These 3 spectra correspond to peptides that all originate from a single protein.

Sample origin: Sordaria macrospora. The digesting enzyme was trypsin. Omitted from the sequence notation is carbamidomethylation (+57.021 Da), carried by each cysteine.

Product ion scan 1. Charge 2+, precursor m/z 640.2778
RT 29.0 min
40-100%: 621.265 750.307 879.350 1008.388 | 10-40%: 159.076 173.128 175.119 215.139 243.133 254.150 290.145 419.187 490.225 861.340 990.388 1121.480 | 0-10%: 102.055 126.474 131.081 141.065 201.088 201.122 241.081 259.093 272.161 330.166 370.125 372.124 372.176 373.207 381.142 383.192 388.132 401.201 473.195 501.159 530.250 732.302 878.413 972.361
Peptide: ASIEEEMAEDR
Match confidence: secure, 99%
Interpreted peaks: 102.055 [E immonium], 131.081 [a2], 141.065 [b2-H2O], 159.076 [b2], 173.128 [internal-SI-CO], 175.119 [y1], 201.088 [internal-AE], 201.122 [internal-SI], 215.139 [internal-IE-CO], 241.081 [internal-EE-H2O], 243.133 [internal-IE], 254.150 [b3-H2O], 259.093 [internal-EE], 272.161 [b3], 290.145 [y2], 330.166 [internal-SIE], 370.125 [internal-EEE-H2O], 372.176 [internal-IEE], 373.207 [a4], 383.192 [b4-H2O], 388.132 [internal-EEE], 401.201 [b4], 419.187 [y3], 473.195 [y4-NH3], 490.225 [y4], 530.250 [b5], 621.265 [y5], 732.302 [y6-H2O], 750.307 [y6], 861.340 [y7-H2O], 879.350 [y7], 990.388 [y8-H2O], 1008.388 [y8], 1121.480 [y9]

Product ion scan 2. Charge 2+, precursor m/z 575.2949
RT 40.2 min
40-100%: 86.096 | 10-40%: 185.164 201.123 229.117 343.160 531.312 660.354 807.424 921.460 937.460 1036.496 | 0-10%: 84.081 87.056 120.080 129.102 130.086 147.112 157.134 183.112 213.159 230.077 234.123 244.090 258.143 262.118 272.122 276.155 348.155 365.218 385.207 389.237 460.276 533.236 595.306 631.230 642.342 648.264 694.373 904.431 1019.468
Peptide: IDNFEAAIEK
Match confidence: secure, 99%
Interpreted peaks: 84.081 [K-NH3 immonium], 86.096 [L/I immonium], 87.056 [N immonium], 120.080 [F immonium], 129.102 [y1-H2O], 130.086 [y1-NH3], 147.112 [y1], 201.123 [a2], 229.117 [b2], 230.077 [internal-DN], 234.123 [internal-NF-CO], 258.143 [y2-H2O], 262.118 [internal-NF], 272.122 [internal-EAA], 276.155 [y2], 343.160 [b3], 348.155 [internal-FEA], 385.207 [internal-EAAI], 389.237 [y3], 460.276 [y4], 531.312 [y5], 642.342 [y6-H2O], 660.354 [y6], 807.424 [y7], 904.431 [y8-NH3], 921.460 [y8], 1019.468 [y9-NH3], 1036.496 [y9]

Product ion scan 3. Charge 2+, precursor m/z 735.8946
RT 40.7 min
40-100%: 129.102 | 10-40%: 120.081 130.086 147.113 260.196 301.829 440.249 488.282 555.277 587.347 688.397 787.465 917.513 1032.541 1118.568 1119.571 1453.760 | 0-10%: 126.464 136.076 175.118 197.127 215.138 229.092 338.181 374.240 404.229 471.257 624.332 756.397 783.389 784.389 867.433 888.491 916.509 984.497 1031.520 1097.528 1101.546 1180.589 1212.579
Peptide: [Gln->pyro-Glu]-QLKSDEVTVNNLK
Match confidence: secure, 99%
Interpreted peaks: 129.102 [y1-H2O], 130.086 [y1-NH3], 147.113 [y1], 197.127 [a2], 229.092 [internal-NN], 260.196 [y2], 374.240 [y3], 440.249 [b4], 471.257 [y4-NH3], 488.282 [y4], 555.277 [b5], 587.347 [y5], 688.397 [y6], 783.389 [b7], 787.465 [y7], 916.509 [y8], 1101.546 [y10-NH3], 1118.568 [y10], 1119.571 [y10 iso1]

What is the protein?
Structural maintenance of chromosomes protein (SMACR_04013, A0A8S8ZMK8).

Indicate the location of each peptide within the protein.
QLKSDEVTVNNLK (433-445), IDNFEAAIEK (448-457), ASIEEEMAEDR (889-899).

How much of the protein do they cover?
The covered part amounts to 34 of 1263 residues (3%).